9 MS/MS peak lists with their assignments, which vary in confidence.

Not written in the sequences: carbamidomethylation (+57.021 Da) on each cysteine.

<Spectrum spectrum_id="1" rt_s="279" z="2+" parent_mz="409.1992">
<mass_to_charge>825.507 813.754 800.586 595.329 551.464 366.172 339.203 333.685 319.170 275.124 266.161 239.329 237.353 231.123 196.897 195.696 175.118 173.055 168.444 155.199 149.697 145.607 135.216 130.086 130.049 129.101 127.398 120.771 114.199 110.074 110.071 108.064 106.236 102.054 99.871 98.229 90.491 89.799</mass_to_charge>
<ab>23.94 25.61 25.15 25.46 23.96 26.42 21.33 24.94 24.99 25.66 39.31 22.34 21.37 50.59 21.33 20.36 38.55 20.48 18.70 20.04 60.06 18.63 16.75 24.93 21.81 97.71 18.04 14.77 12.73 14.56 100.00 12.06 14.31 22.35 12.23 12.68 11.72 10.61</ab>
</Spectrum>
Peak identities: none
Candidates, best first: none found

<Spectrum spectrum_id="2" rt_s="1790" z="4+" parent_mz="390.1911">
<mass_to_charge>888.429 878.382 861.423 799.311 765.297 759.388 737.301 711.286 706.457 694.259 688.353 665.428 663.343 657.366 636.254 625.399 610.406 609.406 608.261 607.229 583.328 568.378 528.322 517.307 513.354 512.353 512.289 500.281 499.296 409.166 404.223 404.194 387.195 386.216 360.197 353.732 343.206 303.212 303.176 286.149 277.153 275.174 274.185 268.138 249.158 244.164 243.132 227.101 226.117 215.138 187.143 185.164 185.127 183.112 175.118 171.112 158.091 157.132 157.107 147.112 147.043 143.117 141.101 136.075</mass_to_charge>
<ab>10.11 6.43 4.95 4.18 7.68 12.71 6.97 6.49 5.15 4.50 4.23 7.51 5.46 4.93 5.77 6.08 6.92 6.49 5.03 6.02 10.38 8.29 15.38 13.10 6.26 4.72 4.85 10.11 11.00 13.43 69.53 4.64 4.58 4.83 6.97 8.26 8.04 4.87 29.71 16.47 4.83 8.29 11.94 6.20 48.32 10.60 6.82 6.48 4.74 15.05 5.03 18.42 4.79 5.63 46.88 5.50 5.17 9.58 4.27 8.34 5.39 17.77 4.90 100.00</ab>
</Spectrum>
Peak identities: none
Candidates, best first: no confident match

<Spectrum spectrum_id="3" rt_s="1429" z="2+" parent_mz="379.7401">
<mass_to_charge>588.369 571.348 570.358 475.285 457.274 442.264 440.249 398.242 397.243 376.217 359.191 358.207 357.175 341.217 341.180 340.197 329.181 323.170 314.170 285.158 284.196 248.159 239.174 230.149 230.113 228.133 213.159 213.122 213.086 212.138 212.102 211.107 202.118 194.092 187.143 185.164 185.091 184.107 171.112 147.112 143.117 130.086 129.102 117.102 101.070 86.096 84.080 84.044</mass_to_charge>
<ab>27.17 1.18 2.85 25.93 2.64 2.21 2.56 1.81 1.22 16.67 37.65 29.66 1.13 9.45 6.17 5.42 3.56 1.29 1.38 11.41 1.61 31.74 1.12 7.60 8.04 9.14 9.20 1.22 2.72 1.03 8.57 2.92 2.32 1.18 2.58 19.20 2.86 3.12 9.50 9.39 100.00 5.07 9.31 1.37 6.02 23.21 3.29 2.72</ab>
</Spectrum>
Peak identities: none
Candidates, best first: unidentified

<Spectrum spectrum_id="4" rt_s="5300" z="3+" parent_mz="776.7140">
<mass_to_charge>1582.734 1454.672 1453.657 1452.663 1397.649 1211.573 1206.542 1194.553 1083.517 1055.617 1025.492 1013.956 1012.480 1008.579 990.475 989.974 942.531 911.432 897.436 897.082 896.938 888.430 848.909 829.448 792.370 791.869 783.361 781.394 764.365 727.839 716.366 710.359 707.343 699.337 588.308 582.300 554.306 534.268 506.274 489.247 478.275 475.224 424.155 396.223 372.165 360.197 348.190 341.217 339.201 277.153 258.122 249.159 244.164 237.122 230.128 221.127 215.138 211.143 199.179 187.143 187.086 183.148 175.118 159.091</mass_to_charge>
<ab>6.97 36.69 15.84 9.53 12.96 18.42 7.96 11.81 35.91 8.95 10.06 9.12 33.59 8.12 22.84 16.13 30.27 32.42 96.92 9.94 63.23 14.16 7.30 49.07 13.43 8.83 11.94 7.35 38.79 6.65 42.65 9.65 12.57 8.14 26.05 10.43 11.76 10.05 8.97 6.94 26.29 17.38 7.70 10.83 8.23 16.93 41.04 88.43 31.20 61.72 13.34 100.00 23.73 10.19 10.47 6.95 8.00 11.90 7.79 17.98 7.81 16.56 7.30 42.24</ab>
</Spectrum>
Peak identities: none
Candidates, best first: none found

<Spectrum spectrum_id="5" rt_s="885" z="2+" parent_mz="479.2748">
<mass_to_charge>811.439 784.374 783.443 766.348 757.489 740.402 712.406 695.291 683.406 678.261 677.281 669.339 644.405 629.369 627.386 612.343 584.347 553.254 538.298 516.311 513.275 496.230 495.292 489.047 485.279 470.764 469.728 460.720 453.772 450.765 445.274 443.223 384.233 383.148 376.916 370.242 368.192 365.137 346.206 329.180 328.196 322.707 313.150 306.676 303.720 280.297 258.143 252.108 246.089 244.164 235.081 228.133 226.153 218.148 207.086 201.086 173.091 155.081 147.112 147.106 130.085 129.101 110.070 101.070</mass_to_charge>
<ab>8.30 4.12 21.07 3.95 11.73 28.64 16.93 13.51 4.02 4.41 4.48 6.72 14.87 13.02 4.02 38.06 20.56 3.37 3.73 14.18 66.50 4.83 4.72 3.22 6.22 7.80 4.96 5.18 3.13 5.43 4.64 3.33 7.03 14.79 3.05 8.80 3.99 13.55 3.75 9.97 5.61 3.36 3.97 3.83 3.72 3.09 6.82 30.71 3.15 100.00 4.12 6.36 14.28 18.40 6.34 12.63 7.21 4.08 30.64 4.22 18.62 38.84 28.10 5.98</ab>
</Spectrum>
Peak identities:
  101.070 Imm-Q
  129.101 y1-H2O
  130.085 y1-NH3
  147.112 y1
  218.148 y2
  228.133 internal GGL
  306.676 b6(2+)
  328.196 y3-H2O
  329.180 y3-NH3
  346.206 y3
  384.233 b4
  445.274 y4
  470.764 prec-NH3(2+)
  485.279 a5
  513.275 b5
  584.347 a6
  612.343 b6
  712.406 a7
  740.402 b7
  783.443 a8
  811.439 b8
Candidates, best first:
1. RGGLEVQAK 80%
2. another sequence or form 20%

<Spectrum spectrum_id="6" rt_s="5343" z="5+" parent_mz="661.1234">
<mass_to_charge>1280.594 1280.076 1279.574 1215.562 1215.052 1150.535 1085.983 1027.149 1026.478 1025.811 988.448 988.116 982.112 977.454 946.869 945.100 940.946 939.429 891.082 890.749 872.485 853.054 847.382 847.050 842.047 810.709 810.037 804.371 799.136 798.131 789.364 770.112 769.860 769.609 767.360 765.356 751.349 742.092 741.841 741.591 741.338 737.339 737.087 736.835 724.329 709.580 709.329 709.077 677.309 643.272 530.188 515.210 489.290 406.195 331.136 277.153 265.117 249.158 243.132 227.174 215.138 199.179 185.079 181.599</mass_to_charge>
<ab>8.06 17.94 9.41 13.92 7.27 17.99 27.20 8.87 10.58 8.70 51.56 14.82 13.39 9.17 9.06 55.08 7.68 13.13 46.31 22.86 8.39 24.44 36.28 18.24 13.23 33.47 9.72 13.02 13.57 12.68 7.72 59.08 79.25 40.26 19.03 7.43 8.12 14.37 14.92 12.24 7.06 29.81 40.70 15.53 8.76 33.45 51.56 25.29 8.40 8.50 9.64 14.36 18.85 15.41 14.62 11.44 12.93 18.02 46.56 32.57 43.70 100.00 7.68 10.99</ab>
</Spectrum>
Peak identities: none
Candidates, best first: none found

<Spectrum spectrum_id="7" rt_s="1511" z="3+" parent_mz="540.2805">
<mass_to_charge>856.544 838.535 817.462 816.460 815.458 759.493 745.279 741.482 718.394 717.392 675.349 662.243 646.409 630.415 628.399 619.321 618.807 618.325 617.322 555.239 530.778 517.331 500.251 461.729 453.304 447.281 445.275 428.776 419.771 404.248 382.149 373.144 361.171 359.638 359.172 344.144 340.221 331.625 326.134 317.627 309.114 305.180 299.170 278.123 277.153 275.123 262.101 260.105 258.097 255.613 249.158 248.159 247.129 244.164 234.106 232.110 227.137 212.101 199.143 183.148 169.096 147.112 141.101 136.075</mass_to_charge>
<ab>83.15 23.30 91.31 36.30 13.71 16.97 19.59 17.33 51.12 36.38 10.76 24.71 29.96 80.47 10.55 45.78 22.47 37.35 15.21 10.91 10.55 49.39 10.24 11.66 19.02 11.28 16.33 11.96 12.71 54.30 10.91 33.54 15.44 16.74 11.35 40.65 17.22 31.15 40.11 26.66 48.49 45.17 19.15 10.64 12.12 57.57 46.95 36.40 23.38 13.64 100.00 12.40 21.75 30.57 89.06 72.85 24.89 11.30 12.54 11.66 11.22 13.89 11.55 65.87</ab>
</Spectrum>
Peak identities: none
Candidates, best first: none found

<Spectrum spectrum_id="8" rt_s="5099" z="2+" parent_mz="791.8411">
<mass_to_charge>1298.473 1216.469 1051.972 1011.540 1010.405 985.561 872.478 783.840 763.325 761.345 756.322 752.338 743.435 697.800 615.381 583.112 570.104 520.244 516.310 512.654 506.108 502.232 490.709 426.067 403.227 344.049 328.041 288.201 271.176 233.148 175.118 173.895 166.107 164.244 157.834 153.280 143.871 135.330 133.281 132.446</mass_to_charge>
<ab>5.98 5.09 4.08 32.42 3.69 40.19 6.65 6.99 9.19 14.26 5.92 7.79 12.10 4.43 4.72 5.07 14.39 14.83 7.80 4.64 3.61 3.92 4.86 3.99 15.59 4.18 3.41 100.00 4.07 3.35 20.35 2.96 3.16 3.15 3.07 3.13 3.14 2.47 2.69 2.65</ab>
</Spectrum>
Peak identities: none
Candidates, best first: no peptide assigned

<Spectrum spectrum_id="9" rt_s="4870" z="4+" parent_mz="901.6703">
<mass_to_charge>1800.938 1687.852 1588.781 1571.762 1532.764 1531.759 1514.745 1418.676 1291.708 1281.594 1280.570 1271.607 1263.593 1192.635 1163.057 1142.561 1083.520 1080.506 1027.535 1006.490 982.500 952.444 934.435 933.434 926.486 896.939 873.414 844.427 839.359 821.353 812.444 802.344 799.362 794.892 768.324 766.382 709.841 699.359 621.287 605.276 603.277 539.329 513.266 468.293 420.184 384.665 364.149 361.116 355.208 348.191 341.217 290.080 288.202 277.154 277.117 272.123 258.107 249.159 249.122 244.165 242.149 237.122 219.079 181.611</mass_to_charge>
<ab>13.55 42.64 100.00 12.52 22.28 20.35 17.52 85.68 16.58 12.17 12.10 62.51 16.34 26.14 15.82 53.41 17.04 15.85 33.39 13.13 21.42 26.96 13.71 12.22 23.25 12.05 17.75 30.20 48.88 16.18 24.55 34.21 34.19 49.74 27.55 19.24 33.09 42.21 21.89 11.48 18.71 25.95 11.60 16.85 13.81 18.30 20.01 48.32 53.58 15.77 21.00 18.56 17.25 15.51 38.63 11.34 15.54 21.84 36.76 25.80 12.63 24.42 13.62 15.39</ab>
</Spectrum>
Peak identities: none
Candidates, best first: none found

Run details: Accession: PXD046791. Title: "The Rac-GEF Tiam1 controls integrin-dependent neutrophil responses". The sample was prepared from Mus musculus. Conditions of this sample: material: neutrophils; treatment: fMLP; bait GST-Rac1-G15A; extract: GST-Rac1-G15A pull-down, high-pH reversed-phase fractions. Enzyme: trypsin. Mass spectrometer Orbitrap Fusion Lumos, fragmentation HCD.